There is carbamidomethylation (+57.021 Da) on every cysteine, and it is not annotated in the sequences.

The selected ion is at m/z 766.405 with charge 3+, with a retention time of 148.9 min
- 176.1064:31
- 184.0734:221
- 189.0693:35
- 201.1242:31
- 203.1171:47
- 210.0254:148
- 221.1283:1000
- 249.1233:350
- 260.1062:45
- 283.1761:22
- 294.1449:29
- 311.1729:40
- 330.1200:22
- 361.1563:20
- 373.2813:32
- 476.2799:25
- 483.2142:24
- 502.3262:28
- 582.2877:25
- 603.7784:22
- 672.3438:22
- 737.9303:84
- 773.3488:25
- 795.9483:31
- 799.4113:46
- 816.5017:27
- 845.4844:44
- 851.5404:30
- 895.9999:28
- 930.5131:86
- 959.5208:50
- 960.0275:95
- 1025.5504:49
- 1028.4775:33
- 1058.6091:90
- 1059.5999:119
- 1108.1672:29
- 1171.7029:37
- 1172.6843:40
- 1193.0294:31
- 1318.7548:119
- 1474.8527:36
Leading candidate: TFMGATVDGVFLKDLAEELLK [90%]
Modified residues: none
Calculated monoisotopic mass: 2296.2025 Da
Share of listed intensity explained: 59%
Cleavages seen: 8 of 20
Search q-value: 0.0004
Explained peaks: internal MG 189.0693, internal TV 201.1242, a2 221.1283, b2 249.1233, internal MGA 260.1062, internal MGAT 361.1563, y3 373.2813, y4 502.3262, y13^2+ 737.9303, y8 930.5131, y9 1058.6091, y10 1171.7029, y11 1318.7548, y13 1474.8527

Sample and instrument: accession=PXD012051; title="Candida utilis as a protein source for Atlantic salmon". This one is from Salmo salar. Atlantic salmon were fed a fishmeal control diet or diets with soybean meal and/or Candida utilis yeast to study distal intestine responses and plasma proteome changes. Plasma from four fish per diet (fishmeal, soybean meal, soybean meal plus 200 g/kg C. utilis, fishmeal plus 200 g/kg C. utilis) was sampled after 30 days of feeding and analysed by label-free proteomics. Plasma diluted to 40 µg protein, in-solution trypsin digestion, ZipTip C18 cleanup; nanoLC on 50 cm Acclaim PepMap C18 coupled to Q Exactive, DDA top-10 HCD, label-free MS1 quantification with MaxQuant. Conditions of this sample: material: blood plasma. The digesting enzyme was trypsin. Which instrument? Q Exactive.